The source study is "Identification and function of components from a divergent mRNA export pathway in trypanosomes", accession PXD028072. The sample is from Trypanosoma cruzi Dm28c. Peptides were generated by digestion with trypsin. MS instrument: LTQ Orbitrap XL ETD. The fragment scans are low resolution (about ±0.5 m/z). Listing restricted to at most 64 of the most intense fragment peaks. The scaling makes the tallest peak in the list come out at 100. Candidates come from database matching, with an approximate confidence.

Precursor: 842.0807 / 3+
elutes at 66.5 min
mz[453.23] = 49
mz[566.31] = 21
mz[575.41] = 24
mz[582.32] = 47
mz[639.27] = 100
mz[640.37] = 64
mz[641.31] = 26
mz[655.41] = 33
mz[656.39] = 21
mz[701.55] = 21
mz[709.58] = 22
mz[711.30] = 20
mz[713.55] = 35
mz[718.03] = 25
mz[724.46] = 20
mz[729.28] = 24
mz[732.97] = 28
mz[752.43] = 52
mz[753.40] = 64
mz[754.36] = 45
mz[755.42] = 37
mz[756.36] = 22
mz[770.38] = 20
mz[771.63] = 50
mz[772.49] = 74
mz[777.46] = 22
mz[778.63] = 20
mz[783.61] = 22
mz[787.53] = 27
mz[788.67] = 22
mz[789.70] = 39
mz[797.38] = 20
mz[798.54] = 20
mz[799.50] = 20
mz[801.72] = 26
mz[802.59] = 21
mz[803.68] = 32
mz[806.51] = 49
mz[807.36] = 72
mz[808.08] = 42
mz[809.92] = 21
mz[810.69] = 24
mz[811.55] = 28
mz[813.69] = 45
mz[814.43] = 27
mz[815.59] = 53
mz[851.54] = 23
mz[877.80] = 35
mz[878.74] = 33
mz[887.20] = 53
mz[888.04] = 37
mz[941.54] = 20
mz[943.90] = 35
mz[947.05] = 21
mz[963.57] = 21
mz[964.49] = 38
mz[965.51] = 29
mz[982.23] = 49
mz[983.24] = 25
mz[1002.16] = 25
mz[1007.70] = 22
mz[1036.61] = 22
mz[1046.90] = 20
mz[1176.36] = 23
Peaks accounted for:
m/z 453.23: y3
m/z 582.32: y4
m/z 639.27: y5
m/z 752.43: y6
m/z 851.54: y7
m/z 964.49: y8
m/z 813.69: y15++
m/z 877.80: y17++
m/z 887.20: b19++
m/z 943.90: b20++
m/z 1036.61: b22++
m/z 753.40: b8-H2O
m/z 965.51: y8 isotope
First choice: AATAIDDIAGDGTTSTVLVIGEMM(ox)R
Chance of being right: 45%
Not ruled out: AATAIDDIAGDGTTSTVLVIGEM(ox)MR (45%)
Too few site-determining ions to place the modification firmly.
Source protein: Chaperonin alpha subunit (TCDM_04101, V5B209) | Precursor neutral mass: 2523.220 Da